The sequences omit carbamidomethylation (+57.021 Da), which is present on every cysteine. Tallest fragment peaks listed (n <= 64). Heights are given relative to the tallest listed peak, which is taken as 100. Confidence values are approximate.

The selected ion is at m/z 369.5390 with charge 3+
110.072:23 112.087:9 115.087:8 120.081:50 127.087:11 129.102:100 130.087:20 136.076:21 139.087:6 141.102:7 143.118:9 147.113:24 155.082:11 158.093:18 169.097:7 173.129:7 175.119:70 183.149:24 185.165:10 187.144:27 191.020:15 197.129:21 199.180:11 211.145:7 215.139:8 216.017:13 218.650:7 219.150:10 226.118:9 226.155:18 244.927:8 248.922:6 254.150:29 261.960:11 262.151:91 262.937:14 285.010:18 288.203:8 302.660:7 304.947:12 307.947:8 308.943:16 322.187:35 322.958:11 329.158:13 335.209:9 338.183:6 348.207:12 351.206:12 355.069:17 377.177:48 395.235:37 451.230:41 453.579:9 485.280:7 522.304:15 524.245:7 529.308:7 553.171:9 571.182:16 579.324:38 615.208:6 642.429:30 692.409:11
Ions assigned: 175.12 (y1) | 120.08 (imm F) | 451.23 (y3) | 579.32 (y4) | 395.24 (y6^2) | 322.19 (y2) | 254.15 (b3-CH4SO) | 158.09 (y1-NH3) | 348.21 (precursor-CH4SO^3) | 155.08 (b2-CH4SO) | 692.41 (y5) | 112.09 (imm R-NH3) | 226.12 (y3^2)
Proposed sequence: M(+15.99)AVPIKEFR (confidence 0.99)
Elemental formula: C50H83N13O13S
Monoisotopic mass: 1105.5954 Da
Mass error: -0.2 ppm
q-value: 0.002
Species: Brachypodium distachyon
Observed mass: 1105.595 Da
Stretches of unproven order: M1-V3

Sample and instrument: Sample source (organism): Brachypodium distachyon. Digested with trypsin. Acquisition: HCD on Q Exactive HF.